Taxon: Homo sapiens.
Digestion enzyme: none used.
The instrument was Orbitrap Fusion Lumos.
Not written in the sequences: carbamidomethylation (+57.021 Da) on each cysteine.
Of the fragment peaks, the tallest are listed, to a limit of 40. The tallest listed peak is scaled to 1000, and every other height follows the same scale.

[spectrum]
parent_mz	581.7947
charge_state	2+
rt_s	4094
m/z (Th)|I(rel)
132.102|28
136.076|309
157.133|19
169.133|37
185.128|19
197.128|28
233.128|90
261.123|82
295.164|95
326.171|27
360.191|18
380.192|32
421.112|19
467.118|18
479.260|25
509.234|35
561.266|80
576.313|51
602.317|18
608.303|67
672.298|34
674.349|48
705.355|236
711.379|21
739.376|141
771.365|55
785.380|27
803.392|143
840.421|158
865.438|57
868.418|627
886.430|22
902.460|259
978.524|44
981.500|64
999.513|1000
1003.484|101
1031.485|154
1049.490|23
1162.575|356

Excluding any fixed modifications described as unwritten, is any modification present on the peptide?
No reportable modification.

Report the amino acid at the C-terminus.
L/I, that is, leucine or isoleucine.

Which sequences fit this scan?
YPVEIHEYL
Conf.: 99%

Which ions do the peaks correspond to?
999.513 -> y8; 868.418 -> b7; 1162.575 -> prec; 136.076 -> imm Y; 902.460 -> y7; 705.355 -> int PVEIHE; 840.421 -> a7; 1031.485 -> b8; 803.392 -> y6; 739.376 -> b6; 1003.484 -> a8; 295.164 -> y2; 233.128 -> a2; 261.123 -> b2; 561.266 -> y4; 981.500 -> y8-H2O; 576.313 -> int PVEIH; 674.349 -> y5; 169.133 -> int PV-CO; 509.234 -> int EIHE; 380.192 -> int EIH; 197.128 -> int PV; 132.102 -> y1; 785.380 -> y6-H2O; 326.171 -> int PVE; 479.260 -> int VEIH; 711.379 -> a6; 360.191 -> b3; 602.317 -> b5

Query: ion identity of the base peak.
The ion y8 accounts for m/z 999.513: the last 8 residues (PVEIHEYL), charge 1+.